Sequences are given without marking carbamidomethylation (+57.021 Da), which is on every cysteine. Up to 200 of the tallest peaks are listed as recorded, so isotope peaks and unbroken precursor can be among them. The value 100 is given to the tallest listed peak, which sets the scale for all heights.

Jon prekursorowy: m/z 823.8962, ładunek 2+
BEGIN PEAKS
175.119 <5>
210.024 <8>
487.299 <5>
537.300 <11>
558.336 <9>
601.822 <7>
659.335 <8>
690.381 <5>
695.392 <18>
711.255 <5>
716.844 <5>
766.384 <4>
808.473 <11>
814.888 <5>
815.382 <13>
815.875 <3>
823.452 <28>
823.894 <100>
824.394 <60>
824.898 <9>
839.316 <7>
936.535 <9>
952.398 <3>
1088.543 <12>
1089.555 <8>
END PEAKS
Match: DVDDEHQLHAALQR [99%]
Modified residues: none
Monoisotopic mass: 1645.7808 Da
Error: -1.8 ppm
Explained intensity: 82%
Bond coverage: 11 of 13
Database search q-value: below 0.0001
Protein: Sensory box protein (PP_2258, Q88KN2)
Neutral mass: 1645.778 Da
Order not fixed by the main ion series: A11-Q13
Peak identities:
175.119 → y1
487.299 → y4
537.300 → y9^2+
558.336 → y5
601.822 → y10^2+
659.335 → y11^2+
695.392 → y6
711.255 → b6
716.844 → y12^2+
766.384 → y13^2+
808.473 → y7
814.888 → parent-H2O^2+
815.382 → parent-NH3^2+
823.894 → parent^2+
824.394 → parent^2+ isotope
824.898 → parent^2+ 2nd isotope
839.316 → b7
936.535 → y8
952.398 → b8

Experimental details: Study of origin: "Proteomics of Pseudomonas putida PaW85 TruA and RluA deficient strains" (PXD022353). This sample is of Pseudomonas putida KT2440 origin. The sample: strain: PaW85 (KT2440 isogenic); material: whole cells; genotype: rluA deletion; medium: M9 glucose + casamino acids; time: mid-log phase. Digestion of the proteins employed trypsin. MS instrument: LTQ Orbitrap XL.